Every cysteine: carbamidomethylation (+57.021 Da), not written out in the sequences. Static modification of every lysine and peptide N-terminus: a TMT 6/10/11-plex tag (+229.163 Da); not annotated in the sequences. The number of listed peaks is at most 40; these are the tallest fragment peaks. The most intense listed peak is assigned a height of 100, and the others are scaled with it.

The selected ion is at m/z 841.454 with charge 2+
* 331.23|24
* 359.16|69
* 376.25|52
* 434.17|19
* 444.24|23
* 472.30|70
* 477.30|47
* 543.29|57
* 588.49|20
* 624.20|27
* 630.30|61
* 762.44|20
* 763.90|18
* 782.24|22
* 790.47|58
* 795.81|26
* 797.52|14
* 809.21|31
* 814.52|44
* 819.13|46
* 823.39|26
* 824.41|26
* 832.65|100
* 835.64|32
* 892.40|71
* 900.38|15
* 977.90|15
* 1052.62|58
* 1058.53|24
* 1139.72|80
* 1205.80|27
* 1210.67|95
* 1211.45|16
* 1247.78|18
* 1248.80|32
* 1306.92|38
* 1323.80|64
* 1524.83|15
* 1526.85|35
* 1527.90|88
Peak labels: 331.23: a(1) | 359.16: b(1) | 376.25: y(1) | 444.24: a(2) | 472.30: b(2) | 477.30: y(2) | 543.29: b(3) | 624.20: y(3) | 630.30: b(4) | 762.44: a(5) | 790.47: b(5) | 832.65: p-H2O 2+ | 835.64: y(5) | 892.40: y(6) | 1052.62: y(7) | 1058.53: b(8) | 1139.72: y(8) | 1205.80: b(9) | 1210.67: y(9) | 1323.80: y(10)
Top candidate: EIASCGPNFTK (0.99)
Mods: only the fixed ones | Theoretical neutral mass: 1680.8911 Da | Share of listed intensity explained: 65% | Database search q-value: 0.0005 | Protein: Multisubstrate pseudouridine synthase 7 (PAPYR_1242, A0ABQ8USG0) | Residues: 830-840 | Taxon: Paratrimastix pyriformis | Precursor neutral mass: 1680.893 Da | Residues whose order the peaks leave open: P7-N8

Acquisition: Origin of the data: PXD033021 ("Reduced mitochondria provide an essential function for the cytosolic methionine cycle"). Source organism: Paratrimastix pyriformis. The sample: material: cells; tmt channels: differential centrifugation subcellular fractions (LOPIT). Cleaved with trypsin. The peptide ions were fragmented by CID; the mass spectrometer was Orbitrap Fusion. The fragment scans are low resolution (about ±0.5 m/z).